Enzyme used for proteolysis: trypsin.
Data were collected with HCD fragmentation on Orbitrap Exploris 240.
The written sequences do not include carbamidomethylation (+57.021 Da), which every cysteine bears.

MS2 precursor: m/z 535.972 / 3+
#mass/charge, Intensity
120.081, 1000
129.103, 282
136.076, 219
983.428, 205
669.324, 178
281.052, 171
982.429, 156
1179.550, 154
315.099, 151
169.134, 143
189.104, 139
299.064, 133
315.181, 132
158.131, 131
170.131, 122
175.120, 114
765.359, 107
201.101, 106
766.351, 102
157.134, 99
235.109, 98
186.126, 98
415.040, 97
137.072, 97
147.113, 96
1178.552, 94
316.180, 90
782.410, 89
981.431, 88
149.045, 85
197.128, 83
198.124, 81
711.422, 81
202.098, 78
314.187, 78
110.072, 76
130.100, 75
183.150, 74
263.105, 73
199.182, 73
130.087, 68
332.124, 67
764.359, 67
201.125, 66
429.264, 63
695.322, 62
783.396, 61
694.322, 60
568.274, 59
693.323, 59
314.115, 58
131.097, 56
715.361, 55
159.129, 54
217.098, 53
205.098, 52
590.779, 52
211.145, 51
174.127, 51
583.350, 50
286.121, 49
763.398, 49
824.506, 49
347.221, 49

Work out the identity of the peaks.
imm F at 120.081; imm Y at 136.076; y5 at 669.324; y1 at 175.120; y6 at 782.410; b6 at 711.422; y4 at 568.274; b7 at 824.506

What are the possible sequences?
KLPPFQIITETYR (confidence 99%)

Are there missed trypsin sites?
1, located after K1.

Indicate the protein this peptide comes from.
Protein TIC 214 (TIC214, P56785), residues 499 to 511.

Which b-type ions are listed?
b6 and b7.